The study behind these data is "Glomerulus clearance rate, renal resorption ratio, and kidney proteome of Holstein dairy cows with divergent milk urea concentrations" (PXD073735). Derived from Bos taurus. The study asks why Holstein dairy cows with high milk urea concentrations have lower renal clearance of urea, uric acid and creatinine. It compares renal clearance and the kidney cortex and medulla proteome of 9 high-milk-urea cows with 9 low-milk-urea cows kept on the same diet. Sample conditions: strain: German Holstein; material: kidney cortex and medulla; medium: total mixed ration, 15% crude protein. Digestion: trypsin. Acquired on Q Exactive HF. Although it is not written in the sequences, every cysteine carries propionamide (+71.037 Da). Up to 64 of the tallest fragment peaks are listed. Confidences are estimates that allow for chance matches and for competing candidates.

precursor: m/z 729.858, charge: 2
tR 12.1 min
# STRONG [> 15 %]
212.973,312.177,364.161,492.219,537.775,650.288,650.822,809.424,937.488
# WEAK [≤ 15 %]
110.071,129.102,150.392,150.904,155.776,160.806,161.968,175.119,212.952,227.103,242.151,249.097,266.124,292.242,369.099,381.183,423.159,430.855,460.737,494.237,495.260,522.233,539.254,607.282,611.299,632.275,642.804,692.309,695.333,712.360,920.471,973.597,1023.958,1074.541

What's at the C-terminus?
Residue: arginine (R).

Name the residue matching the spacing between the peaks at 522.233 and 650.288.
Subtraction gives 128.055, which matches the residue mass of glutamine (Q) (128.059).

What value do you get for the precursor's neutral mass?
1457.701 Da, i.e. (m/z − 1.00728) × 2.

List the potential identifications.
{"SAPEHQPSALEHR": "confident"}

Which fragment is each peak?
175.119 = y1 +R, 312.177 = y2 +H, 809.424 = y7, 937.488 = y8 +Q, 1074.541 = y9 +H, 537.775 = y9²⁺, 650.822 = y11²⁺ +PE, 522.233 = b5, 650.288 = b6 +Q, 642.804 = b12²⁺, 632.275 = b6-H2O, 494.237 = a5, 227.103 = internal PE, 266.124 = internal HQ, 364.161 = internal PEH, 492.219 = internal PEHQ, 110.071 = immonium H

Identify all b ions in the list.
b5, b6 and b12.

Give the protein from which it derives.
Catalase (CAT, P00432), residues 410 to 422.

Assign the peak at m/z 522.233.
m/z 522.233 = b5; the first 5 residues (SAPEH), charge 1+.

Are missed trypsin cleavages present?
No missed cleavages.